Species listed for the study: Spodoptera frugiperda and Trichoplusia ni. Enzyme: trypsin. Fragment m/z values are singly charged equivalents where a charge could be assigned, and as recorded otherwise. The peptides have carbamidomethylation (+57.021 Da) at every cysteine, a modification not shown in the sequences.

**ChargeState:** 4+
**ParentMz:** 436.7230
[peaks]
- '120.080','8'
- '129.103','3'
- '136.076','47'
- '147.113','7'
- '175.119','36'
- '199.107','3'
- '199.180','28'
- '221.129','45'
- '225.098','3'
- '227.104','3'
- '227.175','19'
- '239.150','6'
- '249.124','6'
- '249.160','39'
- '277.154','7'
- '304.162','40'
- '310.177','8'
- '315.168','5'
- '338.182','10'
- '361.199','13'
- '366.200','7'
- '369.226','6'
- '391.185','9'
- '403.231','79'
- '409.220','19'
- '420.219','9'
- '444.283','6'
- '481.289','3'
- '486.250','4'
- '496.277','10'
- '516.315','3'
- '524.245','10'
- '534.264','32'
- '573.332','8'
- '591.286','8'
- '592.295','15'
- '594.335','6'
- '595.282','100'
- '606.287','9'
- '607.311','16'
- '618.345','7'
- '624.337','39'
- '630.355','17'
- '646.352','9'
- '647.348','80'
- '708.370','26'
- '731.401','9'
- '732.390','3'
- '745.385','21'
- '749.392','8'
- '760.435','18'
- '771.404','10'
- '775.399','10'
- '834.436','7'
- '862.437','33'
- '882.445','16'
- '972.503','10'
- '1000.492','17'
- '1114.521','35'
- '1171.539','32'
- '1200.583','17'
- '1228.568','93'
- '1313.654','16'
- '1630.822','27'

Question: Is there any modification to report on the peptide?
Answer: Yes, record acetylation on the N-terminus.

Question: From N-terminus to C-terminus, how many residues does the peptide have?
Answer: Its length is 15 residues.

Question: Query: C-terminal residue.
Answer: R (arginine).

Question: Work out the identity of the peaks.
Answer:
| m/z | ion |
|---|---|
| 175.12 | y1 |
| 304.16 | y2 |
| 366.20 | b6^2+ |
| 369.23 | b3 |
| 391.19 | b10^3+ |
| 403.23 | y3 |
| 481.29 | int VRPQ |
| 516.32 | y4 |
| 573.33 | y5 |
| 594.34 | b5 |
| 630.36 | y6 |
| 731.40 | b6 |
| 745.39 | y7 |
| 834.44 | a7 |
| 862.44 | b7 |
| 882.45 | y8 |
| 1114.52 | b9 |
| 1171.54 | b10 |
| 1228.57 | b11 |
| 1630.82 | y14 |

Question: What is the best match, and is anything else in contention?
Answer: [Acetyl]-AVRPQHMHDGGIVER, probability 99%

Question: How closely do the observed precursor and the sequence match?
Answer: Theoretical m/z 436.7231; mass error -0.3 ppm.

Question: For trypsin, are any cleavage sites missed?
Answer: None were missed.

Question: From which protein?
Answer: N-terminal acetyltransferase B complex subunit MDM20 homolog (LOC113502879, A0A7E5WIA1, Trichoplusia ni), residues 2 to 16.